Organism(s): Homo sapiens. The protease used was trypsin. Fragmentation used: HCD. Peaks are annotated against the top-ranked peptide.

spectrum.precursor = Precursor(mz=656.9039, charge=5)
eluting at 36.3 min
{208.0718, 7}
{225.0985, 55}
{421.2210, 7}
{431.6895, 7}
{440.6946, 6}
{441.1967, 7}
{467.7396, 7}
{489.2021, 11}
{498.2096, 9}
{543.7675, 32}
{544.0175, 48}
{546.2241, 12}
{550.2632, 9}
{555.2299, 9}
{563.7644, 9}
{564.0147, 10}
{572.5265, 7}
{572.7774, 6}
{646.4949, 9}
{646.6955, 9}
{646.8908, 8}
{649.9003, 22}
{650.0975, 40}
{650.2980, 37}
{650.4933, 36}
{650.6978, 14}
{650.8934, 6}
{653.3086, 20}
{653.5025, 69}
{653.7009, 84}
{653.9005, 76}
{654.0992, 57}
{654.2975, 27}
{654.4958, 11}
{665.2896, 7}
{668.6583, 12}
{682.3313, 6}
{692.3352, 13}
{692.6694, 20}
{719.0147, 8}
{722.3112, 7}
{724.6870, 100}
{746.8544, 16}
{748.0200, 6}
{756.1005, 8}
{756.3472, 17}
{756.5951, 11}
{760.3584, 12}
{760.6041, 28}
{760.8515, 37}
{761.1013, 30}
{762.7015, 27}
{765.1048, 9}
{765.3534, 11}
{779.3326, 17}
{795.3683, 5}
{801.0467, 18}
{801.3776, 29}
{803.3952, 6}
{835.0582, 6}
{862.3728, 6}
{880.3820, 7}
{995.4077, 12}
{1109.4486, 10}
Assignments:
  467.7396 y9++
  682.3313 y13++
  746.8544 y14++ +E
  803.3952 y15++ +I
  668.6583 y18+++ +FNH
  692.3352 y19+++ +A
  724.6870 y20+++ +P
  762.7015 y21+++ +N
  801.0467 y22+++ +D
  225.0985 b2 +SH
  421.2210 b4 +PV
  550.2632 b5 +E
  665.2896 b6 +D
  722.3112 b7 +G
  779.3326 b8 +G
  880.3820 b9 +T
  440.6946 b9++
  995.4077 b10 +D
  498.2096 b10++
  1109.4486 b11 +N
  555.2299 b11++
  862.3728 b9-H2O
  431.6895 b9-H2O++
  489.2021 b10-H2O++
  546.2241 b11-H2O++
  653.3086 precursor-H2O^5
  653.5025 precursor-NH3^5
  441.1967 int(PVED)
  653.7009 precursor-NH3^5 isotope
  653.9005 precursor-NH3^5 2nd isotope
  654.0992 precursor-NH3^5 3rd isotope
  692.6694 y19+++ isotope
  801.3776 y22+++ isotope
Proposed peptides:
1. SHPVEDGGTDNPAFNHIELNSDQSGKSNGTR, probability 99%
Theoretical neutral mass: 3279.4777 Da
Precursor mass error: +1.7 ppm
Share of listed intensity explained: 59%
Backbone bonds with an ion: 15 of 30
Species: Homo sapiens
Measured neutral mass: 3279.483 Da
Order not shown by the fragments: S1-H2, P3-V4, F14-H16, L19-D22, Q23-R31